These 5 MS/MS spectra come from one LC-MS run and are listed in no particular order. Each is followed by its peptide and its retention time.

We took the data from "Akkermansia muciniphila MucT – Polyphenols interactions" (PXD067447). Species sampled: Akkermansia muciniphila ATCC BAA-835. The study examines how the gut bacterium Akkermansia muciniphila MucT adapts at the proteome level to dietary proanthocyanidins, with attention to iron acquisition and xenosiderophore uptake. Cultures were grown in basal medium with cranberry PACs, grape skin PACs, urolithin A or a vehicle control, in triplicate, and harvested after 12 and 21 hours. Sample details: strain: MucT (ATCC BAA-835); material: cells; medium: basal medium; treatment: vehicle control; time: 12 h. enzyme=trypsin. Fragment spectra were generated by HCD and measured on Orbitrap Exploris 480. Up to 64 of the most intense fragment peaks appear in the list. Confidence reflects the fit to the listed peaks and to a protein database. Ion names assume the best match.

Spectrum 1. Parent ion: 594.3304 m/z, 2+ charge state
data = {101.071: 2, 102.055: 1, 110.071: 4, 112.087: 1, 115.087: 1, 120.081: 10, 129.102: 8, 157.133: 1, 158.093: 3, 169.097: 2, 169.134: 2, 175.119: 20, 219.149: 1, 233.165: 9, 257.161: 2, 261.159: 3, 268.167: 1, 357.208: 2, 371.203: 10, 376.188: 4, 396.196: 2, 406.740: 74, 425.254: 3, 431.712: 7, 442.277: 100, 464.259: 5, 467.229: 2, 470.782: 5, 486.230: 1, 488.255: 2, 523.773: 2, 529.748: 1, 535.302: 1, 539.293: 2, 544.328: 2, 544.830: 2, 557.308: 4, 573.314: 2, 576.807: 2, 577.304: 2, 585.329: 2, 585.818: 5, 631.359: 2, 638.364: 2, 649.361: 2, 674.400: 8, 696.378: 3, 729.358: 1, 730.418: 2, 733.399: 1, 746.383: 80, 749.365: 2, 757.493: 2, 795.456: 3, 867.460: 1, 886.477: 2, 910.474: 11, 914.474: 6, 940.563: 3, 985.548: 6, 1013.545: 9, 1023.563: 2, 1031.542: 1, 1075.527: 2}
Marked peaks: [(175.119, "y1+ +R"), (442.277, "y4+ +PAV"), (557.308, "y5+ +D"), (357.208, "y6++ +R"), (406.740, "y7++ +V"), (464.259, "y8++ +D"), (261.159, "b2+ +FL"), (376.188, "b3+ +D"), (631.359, "b5+ +VR"), (746.383, "b6+ +D"), (914.474, "b8+ +PA"), (1013.545, "b9+ +V"), (158.093, "y1-NH3+"), (257.161, "y2-NH3+"), (425.254, "y4-NH3+"), (539.293, "y5-H2O+"), (696.378, "y6-NH3+"), (795.456, "y7-NH3+"), (910.474, "y8-NH3+"), (1023.563, "y9-NH3+"), (729.358, "b6-NH3+"), (233.165, "a2+"), (886.477, "a8+"), (985.548, "a9+"), (585.329, "prec-H2O++"), (585.818, "prec-NH3++"), (169.097, "internal PA"), (268.167, "internal PAV"), (371.203, "internal DVR"), (486.230, "internal DVRD"), (112.087, "imm(R-NH3)"), (120.081, "imm(F)")]
Rank 1: FLDVRDPAVR
Confidence in the match: very high
Eluted at 22.0 min

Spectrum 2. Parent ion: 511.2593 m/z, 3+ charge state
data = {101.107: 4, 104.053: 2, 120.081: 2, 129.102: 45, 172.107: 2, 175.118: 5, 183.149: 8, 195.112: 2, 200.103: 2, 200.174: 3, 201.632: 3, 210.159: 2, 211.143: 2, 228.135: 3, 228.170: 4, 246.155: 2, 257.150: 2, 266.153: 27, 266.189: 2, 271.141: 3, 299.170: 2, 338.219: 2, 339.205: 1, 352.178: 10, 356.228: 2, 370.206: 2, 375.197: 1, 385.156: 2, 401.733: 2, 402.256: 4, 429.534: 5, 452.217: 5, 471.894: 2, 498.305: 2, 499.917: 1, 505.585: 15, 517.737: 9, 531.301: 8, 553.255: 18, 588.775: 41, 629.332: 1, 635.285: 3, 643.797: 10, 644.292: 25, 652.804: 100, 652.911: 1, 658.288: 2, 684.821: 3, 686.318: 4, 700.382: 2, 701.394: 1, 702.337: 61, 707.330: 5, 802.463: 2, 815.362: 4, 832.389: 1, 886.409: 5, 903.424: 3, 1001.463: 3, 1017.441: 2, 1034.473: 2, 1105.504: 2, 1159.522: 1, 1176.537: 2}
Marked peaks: [(175.118, "y1+ +R"), (246.155, "y2+ +A"), (402.256, "y3+ +R"), (201.632, "y3++"), (531.301, "y4+ +E"), (266.153, "y4++"), (352.178, "y6++ +GD"), (832.389, "y7+ +E"), (903.424, "y8+ +A"), (452.217, "y8++"), (1034.473, "y9+ +M"), (517.737, "y9++"), (1105.504, "y10+ +A"), (553.255, "y10++"), (1176.537, "y11+ +A"), (588.775, "y11++"), (652.804, "y12++ +Q"), (702.337, "y13++ +V"), (228.170, "b2+ +KV"), (356.228, "b3+ +Q"), (498.305, "b5+ +AA"), (700.382, "b7+ +MA"), (1001.463, "b10+ +EGD"), (257.150, "y4-H2O++"), (686.318, "y6-NH3+"), (815.362, "y7-NH3+"), (1017.441, "y9-NH3+"), (1159.522, "y11-NH3+"), (643.797, "y12-H2O++"), (644.292, "y12-NH3++"), (210.159, "b2-H2O+"), (211.143, "b2-NH3+"), (338.219, "b3-H2O+"), (339.205, "b3-NH3+"), (101.107, "a1+"), (200.174, "a2+"), (505.585, "prec-NH3+++"), (172.107, "internal QA-CO"), (200.103, "internal QA"), (228.135, "internal VQ"), (271.141, "internal QAA"), (299.170, "internal VQA"), (370.206, "internal VQAA"), (104.053, "imm(M)")]
Rank 1: KVQAAMAEGDERAR
Confidence in the match: very high
Eluted at 8.2 min

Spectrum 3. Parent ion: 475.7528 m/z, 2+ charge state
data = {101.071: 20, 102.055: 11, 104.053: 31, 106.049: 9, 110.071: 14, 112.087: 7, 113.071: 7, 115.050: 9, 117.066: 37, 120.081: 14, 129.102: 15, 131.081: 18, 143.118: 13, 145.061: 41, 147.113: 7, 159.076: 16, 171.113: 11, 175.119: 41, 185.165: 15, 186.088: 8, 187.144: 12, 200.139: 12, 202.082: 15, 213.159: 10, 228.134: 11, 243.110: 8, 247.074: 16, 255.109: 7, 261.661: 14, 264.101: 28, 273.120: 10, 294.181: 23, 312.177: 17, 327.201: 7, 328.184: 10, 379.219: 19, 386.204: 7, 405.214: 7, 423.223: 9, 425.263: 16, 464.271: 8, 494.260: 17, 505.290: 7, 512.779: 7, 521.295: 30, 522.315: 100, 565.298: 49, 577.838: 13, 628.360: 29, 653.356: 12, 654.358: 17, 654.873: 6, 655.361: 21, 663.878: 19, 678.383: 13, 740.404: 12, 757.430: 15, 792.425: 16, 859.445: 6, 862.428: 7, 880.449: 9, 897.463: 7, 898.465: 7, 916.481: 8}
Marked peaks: [(147.113, "y1+ +K"), (294.181, "y2+ +F"), (423.223, "y3+ +E"), (494.260, "y4+ +A"), (565.298, "y5+ +A"), (678.383, "y6+ +I"), (792.425, "y7+ +N"), (159.076, "b2+ +AS"), (273.120, "b3+ +N"), (386.204, "b4+ +I"), (129.102, "y1-H2O+"), (405.214, "y3-H2O+"), (862.428, "y8-NH3+"), (255.109, "b3-H2O+"), (131.081, "a2+"), (102.055, "imm(E)"), (120.081, "imm(F)")]
Rank 1: ASNIAAEFK
Confidence in the match: very high
Probably co-isolated: SGGTIRPGFEGGQMPLHR [z=4] - b2+ 145.061, y1+ 175.119, b3+ 202.082, y2+ 312.177, y3+ 425.263, y4+ 522.315, y5+ 653.356
Eluted at 20.2 min

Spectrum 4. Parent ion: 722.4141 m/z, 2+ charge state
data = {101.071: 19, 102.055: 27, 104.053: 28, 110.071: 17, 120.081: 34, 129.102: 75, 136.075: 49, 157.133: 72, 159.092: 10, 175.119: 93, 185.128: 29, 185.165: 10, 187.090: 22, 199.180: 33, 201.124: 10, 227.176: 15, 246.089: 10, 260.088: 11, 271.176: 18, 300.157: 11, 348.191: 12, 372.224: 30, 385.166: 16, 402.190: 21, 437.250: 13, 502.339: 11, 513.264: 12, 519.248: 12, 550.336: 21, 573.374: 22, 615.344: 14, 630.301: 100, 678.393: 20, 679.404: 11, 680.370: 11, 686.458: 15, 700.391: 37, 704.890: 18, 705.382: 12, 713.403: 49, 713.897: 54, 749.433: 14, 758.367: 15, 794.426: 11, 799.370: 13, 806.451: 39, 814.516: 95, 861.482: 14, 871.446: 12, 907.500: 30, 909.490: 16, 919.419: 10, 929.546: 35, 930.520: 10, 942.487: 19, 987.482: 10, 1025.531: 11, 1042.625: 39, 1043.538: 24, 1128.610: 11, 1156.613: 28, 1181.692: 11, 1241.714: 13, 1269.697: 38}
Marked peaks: [(175.119, "y1+ +R"), (502.339, "y4+ +TLL"), (573.374, "y5+ +A"), (686.458, "y6+ +L"), (814.516, "y7+ +Q"), (929.546, "y8+ +D"), (1042.625, "y9+ +L"), (246.089, "b2+ +MN"), (402.190, "b3+ +R"), (630.301, "b5+ +LD"), (758.367, "b6+ +Q"), (871.446, "b7+ +L"), (942.487, "b8+ +A"), (1043.538, "b9+ +T"), (1156.613, "b10+ +L"), (1269.697, "b11+ +L"), (271.176, "y2-NH3+"), (1181.692, "y10-NH3+"), (385.166, "b3-NH3+"), (1025.531, "b9-H2O+"), (513.264, "b9-H2O++"), (713.403, "prec-H2O++"), (713.897, "prec-NH3++"), (199.180, "internal LL-CO"), (227.176, "internal LL"), (101.071, "imm(Q)"), (104.053, "imm(M)")]
Rank 1: MNRLDQLATLLR
Confidence in the match: high
Probably co-isolated: ALYAQSCLLNQVFVKDPAGK [z=3] - b2+ 185.128, b3+ 348.191, y4+ 372.224, y6+ 615.344, y8+ 861.482
Eluted at 36.4 min

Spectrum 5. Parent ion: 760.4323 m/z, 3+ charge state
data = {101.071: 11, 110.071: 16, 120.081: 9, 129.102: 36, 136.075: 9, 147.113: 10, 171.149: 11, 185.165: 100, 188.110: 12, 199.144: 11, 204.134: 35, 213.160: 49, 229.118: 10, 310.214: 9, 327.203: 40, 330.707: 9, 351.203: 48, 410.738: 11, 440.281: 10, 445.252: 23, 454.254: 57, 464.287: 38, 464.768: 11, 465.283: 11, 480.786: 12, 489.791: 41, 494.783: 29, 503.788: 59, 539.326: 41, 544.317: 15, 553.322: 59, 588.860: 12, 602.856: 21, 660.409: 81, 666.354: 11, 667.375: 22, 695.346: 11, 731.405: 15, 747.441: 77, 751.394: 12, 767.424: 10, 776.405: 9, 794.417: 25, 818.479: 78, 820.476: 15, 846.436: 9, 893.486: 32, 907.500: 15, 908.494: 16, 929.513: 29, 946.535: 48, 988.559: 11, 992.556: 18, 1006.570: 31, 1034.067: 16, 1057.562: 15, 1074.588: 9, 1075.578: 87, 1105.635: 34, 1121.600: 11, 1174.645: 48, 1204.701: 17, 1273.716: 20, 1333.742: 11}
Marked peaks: [(147.113, "y1+ +K"), (204.134, "y2+ +G"), (351.203, "y3+ +F"), (464.287, "y4+ +L"), (660.409, "y6+ +PV"), (330.707, "y6++"), (747.441, "y7+ +S"), (818.479, "y8+ +A"), (946.535, "y9+ +Q"), (1075.578, "y10+ +E"), (1174.645, "y11+ +V"), (1273.716, "y12+ +V"), (1034.067, "y19++"), (213.160, "b2+ +VI"), (327.203, "b3+ +N"), (410.738, "b7++"), (907.500, "b8+ +S"), (454.254, "b8++"), (1006.570, "b9+ +V"), (503.788, "b9++"), (1105.635, "b10+ +V"), (553.322, "b10++"), (1204.701, "b11+ +V"), (602.856, "b11++"), (1333.742, "b12+ +E"), (667.375, "b12++"), (731.405, "b13++ +Q"), (908.494, "b17++"), (129.102, "y1-H2O+"), (929.513, "y9-NH3+"), (464.768, "y9-H2O++"), (1057.562, "y10-H2O+"), (445.252, "b8-H2O++"), (988.559, "b9-H2O+"), (494.783, "b9-H2O++"), (544.317, "b10-H2O++"), (185.165, "a2+"), (171.149, "internal VV-CO"), (199.144, "internal VV"), (229.118, "internal VE"), (310.214, "internal PVL"), (101.071, "imm(Q)"), (110.071, "imm(H)"), (120.081, "imm(F)")]
Rank 1: VINLKDHSVVVEQASPVLFGK
Confidence in the match: very high
Eluted at 29.3 min